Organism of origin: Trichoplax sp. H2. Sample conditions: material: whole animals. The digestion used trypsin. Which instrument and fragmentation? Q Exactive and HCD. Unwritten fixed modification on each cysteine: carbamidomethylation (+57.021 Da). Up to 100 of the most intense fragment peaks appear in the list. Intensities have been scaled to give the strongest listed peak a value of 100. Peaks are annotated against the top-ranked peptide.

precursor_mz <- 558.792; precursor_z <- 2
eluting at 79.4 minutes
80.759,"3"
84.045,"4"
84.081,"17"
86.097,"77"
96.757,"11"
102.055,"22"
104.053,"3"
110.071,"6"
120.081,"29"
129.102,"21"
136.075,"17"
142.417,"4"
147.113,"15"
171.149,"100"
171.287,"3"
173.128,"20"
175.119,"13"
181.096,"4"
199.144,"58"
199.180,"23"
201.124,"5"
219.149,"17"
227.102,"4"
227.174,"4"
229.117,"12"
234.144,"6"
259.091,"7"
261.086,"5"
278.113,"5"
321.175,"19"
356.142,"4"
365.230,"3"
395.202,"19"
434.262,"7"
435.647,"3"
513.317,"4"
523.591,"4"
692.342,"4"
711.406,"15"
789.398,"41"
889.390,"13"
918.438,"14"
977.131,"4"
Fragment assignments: y1 +K 147.113, y2 +S 234.144, y3 +S 321.175, y4 +I 434.262, y6 +EE 692.342, y7 +P 789.398, y7(2+) 395.202, y8 +E 918.438, b2 +VV 199.144, y1-H2O 129.102, a2 171.149, IS-CO internal 173.128, IS internal 201.124, EP internal 227.102, VE internal 229.117, EE internal 259.091, EPE internal 356.142, imm(E-H2O) 84.045, imm(K-NH3) 84.081, imm(L/I) 86.097, imm(E) 102.055
Ranking:
  VVEPEEISSK (confident, 99%)
Modified residues: none
Formula: C48H81N11O19
Calculated mass: 1115.5710 Da
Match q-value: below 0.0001
Measured neutral mass: 1115.569 Da
Stretches of unproven order: none